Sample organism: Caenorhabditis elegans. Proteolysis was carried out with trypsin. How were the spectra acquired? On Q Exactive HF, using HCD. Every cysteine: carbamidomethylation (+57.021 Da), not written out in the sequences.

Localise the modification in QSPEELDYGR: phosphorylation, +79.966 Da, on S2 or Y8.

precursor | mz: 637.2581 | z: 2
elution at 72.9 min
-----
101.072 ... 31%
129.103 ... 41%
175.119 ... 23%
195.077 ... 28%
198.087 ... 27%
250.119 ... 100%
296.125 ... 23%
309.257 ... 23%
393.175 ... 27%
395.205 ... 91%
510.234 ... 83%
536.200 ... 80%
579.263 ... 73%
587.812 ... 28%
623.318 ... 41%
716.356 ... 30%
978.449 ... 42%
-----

Take y(3) at 395.205, y(4) at 510.234 and y(8) at 978.449: this evidence fits S2 and not Y8. QS(+79.97)PEELDYGR, modified at S2.

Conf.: very strong
Identified fragments: 175.12 [y(1)]; 395.21 [y(3)]; 510.23 [y(4)]; 623.32 [y(5)]; 978.45 [y(8)]; 198.09 [b(2)-H3PO4]; 101.07 [a(1)]